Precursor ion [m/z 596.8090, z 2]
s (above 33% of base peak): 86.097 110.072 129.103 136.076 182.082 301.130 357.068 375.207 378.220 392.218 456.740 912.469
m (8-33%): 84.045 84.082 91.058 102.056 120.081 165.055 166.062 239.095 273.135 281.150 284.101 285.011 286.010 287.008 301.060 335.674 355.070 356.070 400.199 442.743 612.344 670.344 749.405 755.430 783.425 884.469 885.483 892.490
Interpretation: YHVRNIEVY, 0.99
Mods: none
Elemental formula: C55H81N15O15
Calculated monoisotopic mass: 1191.6037 Da
Backbone bonds with an ion: 6 of 8
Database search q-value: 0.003
Species: Homo sapiens
Residues the ladder does not order: Y1-H2, R4-N5
Explained peaks:
y1: 182.082
y2: 281.150
y7: 892.490
b2: 301.130
b3: 400.199
b5: 670.344
b5 2+: 335.674
b6: 783.425
b6 2+: 392.218
b7: 912.469
b7 2+: 456.740
a2: 273.135
a6: 755.430
imm(E-H2O): 84.045
imm(L/I): 86.097
imm(E): 102.056
imm(H): 110.072
imm(Y): 136.076

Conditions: Sampled organism(s): Homo sapiens. Sample conditions: material: kidney tumour tissue; clinical group: renal cell carcinoma; extract: HLA class I immunopeptides (W6/32 immunoprecipitation); fraction: 2. No enzymatic digestion preceded the measurement of these peptides. Which instrument? Q Exactive HF.